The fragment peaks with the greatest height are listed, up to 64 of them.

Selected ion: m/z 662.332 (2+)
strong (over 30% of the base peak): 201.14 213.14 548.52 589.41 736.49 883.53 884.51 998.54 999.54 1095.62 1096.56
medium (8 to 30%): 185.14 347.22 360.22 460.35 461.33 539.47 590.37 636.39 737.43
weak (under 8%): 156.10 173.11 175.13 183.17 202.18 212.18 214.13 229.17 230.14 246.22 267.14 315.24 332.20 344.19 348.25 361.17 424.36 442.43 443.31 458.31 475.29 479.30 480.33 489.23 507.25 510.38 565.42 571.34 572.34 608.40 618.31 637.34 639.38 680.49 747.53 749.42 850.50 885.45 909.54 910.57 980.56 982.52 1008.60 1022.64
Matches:
- DIPDFFEITAR, probability 99%
PTMs: none
Chemical formula: C61H90N14O19
Calculated mass: 1322.6507 Da
Share of listed intensity explained: 77%
Residues whose order the peaks leave open: D1-I2
Fragment annotation:
mz,ion
175.13,y1
201.14,a2
212.18,b2-NH3
246.22,y2
347.22,y3
460.35,y4
461.33,y4 M+1
539.47,y9-H2O 2+
548.52,y9 2+
589.41,y5
590.37,y5 M+1
736.49,y6
737.43,y6 M+1
883.53,y7
884.51,y7 M+1
980.56,y8-H2O
998.54,y8
999.54,y8 M+1
1095.62,y9
1096.56,y9 M+1

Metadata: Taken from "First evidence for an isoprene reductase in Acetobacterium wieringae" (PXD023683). Proteolysis was carried out with trypsin. Spectra were recorded on Orbitrap Fusion Lumos using HCD fragmentation. Expect fragment mass errors of up to 0.5 m/z.